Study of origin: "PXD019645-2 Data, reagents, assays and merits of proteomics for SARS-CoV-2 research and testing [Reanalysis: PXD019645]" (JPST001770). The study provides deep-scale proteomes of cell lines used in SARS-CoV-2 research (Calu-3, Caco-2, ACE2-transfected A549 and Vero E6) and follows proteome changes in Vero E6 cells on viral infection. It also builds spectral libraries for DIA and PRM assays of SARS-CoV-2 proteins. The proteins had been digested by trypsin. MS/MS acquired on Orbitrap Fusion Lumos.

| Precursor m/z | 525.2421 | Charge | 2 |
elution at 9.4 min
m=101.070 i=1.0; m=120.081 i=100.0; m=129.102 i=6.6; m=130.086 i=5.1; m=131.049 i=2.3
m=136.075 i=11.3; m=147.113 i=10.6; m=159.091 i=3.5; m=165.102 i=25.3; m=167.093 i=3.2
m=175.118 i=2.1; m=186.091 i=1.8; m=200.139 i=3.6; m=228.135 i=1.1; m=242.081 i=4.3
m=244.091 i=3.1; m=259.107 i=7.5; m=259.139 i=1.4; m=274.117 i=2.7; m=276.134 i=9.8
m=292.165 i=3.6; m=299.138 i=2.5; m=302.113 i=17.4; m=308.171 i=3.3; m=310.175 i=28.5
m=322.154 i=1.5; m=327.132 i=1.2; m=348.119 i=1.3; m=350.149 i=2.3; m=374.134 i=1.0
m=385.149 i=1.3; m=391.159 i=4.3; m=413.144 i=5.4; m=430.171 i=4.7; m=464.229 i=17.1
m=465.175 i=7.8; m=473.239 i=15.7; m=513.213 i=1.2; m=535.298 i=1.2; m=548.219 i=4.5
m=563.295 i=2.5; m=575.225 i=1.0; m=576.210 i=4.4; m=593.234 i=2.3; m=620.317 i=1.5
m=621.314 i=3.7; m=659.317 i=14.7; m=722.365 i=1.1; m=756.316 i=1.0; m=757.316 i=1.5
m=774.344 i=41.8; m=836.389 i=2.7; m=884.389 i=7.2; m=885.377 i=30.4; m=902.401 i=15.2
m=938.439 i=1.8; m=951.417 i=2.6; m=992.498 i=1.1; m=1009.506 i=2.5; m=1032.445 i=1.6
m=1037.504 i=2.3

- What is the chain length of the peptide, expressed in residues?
  Residues: 7.

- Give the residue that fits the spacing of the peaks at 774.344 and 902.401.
  Difference 128.057, in line with glutamine (Q) (residue mass 128.059).

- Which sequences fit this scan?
  FQDWYYK
Match confidence: 99%

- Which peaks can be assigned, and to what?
  147.113: y1 +K, 310.175: y2 +Y, 473.239: y3 +Y, 659.317: y4 +W, 774.344: y5 +D, 902.401: y6 +Q, 276.134: b2 +FQ, 391.159: b3 +D, 129.102: y1-H2O, 130.086: y1-NH3, 292.165: y2-H2O, 757.316: y5-NH3, 884.389: y6-H2O, 885.377: y6-NH3, 259.107: b2-NH3, 374.134: b3-NH3, 244.091: internal QD, 274.117: internal DW-CO, 299.138: internal YY-CO, 302.113: internal DW, 322.154: internal WY-CO, 327.132: internal YY, 350.149: internal WY, 430.171: internal QDW, 465.175: internal DWY, 513.213: internal WYY, 593.234: internal QDWY, 101.070: Imm-Q, 120.081: Imm-F, 136.075: Imm-Y, 159.091: Imm-W

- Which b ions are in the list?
  b2 and b3.